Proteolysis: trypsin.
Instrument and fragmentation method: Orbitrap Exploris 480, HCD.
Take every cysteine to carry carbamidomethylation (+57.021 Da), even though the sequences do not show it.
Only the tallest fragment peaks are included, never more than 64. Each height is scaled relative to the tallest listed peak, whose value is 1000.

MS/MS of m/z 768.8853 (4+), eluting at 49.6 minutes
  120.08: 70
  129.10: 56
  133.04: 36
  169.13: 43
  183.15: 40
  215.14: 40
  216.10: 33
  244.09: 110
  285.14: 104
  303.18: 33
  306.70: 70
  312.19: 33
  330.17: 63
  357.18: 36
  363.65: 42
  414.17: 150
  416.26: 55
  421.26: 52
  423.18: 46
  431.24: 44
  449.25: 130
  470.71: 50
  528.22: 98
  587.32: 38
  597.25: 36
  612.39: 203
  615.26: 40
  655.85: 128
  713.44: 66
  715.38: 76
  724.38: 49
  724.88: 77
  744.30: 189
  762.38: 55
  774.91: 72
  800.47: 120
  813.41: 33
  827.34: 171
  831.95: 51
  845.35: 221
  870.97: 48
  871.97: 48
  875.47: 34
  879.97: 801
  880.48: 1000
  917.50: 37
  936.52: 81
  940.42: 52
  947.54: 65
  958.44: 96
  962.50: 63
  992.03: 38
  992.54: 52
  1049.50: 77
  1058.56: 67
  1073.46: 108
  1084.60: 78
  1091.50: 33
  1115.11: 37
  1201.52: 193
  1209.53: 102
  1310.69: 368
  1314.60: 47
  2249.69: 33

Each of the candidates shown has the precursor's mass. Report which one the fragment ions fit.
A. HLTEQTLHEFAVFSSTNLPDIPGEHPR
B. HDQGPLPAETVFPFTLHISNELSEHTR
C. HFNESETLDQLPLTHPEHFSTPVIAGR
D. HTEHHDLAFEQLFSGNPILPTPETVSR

Answer: C, HFNESETLDQLPLTHPEHFSTPVIAGR.

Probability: 99%
Interpreted peaks: y3 at 303.18, y4 at 416.26, y6 at 612.39, y6++ at 306.70, y7 at 713.44, y8 at 800.47, y9 at 947.54, y10 at 1084.60, y12 at 1310.69, y12++ at 655.85, y13++ at 724.38, y14++ at 774.91, y16++ at 879.97, y17++ at 936.52, b2 at 285.14, b4 at 528.22, b5 at 615.26, b6 at 744.30, b7 at 845.35, b7++ at 423.18, b8 at 958.44, b9 at 1073.46, b10 at 1201.52, b11 at 1314.60, b14++ at 813.41, y13-H2O++ at 715.38, y16-H2O++ at 870.97, y18-NH3++ at 992.03, b5-H2O at 597.25, b6-H2O++ at 363.65, b7-H2O at 827.34, b7-H2O++ at 414.17, b8-H2O at 940.42, b8-H2O++ at 470.71, internal TL at 215.14, internal NE-CO at 216.10, internal NE at 244.09, internal PLT at 312.19, internal TLD at 330.17, internal LDQ at 357.18, internal PLTH at 449.25, imm F at 120.08, y13++ isotope at 724.88, y16++ isotope at 880.48, y18-NH3++ isotope at 992.54